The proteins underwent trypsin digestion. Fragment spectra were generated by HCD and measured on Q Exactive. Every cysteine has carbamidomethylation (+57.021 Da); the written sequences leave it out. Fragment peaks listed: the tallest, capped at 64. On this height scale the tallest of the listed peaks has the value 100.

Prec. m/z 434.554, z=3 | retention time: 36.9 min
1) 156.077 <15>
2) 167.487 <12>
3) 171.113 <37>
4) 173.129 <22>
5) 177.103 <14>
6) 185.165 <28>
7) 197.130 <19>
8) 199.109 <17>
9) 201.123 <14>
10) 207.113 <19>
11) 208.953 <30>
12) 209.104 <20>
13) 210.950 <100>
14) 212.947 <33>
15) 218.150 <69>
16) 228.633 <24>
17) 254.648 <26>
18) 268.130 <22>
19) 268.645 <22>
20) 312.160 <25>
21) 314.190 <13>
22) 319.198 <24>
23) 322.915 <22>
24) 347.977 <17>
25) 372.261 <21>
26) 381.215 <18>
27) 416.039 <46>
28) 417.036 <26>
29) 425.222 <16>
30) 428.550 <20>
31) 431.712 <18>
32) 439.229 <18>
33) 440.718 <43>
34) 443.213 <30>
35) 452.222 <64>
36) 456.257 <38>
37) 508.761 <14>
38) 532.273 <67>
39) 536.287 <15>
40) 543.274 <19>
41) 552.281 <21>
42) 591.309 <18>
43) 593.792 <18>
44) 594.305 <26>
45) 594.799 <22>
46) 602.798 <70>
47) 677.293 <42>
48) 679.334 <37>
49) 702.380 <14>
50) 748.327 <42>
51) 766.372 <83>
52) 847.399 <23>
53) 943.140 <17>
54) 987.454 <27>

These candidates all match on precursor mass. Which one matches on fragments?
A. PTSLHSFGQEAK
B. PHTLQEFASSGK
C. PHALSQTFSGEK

Option A: PTSLHSFGQEAK.

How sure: almost certain
Peak identities: 171.113: a2, 199.109: b2, 201.123: y2-NH3, 218.150: y2, 268.130: b3-H2O, 268.645: b5^2, 312.160: b6^2, 381.215: b4-H2O, 428.550: p-H2O^3, 439.229: int TSLH, 443.213: y8-H2O^2, 452.222: y8^2, 508.761: y9^2, 532.273: y5, 536.287: b5, 543.274: y10-H2O^2, 552.281: y10^2, 593.792: y11-H2O^2, 602.798: y11^2, 679.334: y6, 766.372: y7